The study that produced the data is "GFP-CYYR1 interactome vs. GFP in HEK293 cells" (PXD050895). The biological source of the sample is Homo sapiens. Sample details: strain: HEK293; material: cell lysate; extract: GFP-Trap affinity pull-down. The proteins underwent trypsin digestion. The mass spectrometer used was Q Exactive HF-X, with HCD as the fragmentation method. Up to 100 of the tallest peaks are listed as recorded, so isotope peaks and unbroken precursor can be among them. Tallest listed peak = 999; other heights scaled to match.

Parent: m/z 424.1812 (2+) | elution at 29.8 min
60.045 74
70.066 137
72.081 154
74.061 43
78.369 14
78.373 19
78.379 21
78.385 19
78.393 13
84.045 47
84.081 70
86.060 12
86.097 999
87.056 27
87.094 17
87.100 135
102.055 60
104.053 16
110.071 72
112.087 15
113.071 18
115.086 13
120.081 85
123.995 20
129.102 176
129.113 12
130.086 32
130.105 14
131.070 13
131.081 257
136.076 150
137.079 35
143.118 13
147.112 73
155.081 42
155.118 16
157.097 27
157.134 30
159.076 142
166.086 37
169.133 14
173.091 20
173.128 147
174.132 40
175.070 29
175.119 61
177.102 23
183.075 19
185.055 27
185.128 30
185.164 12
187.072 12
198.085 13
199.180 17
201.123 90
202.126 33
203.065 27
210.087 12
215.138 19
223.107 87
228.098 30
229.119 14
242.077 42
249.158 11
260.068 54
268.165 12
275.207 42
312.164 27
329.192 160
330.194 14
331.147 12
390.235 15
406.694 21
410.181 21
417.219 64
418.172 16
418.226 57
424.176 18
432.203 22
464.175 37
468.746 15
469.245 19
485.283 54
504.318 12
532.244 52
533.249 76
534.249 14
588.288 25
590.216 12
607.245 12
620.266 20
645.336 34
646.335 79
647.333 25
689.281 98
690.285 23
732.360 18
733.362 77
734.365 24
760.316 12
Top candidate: DAEDQNR 0.90
Molecular formula: C31H50N12O16
Calculated mass: 846.3468 Da
Precursor mass error: +1.3 ppm
Matched intensity: 10%
Cleavages seen: 4 of 6
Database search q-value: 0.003
Protein's organism: Homo sapiens
Measured neutral mass: 846.348 Da
Stretches of unproven order: D1-A2, Q5-N6
Annotated peaks: E-H2O immonium = 84.045; N immonium = 87.056; E immonium = 102.055; R-NH3 immonium = 112.087; R immonium = 129.113; a2 = 159.076; y1 = 175.119; b2 = 187.072; y5++ = 331.147; y3 = 417.219; precursor++ = 424.176; y4 = 532.244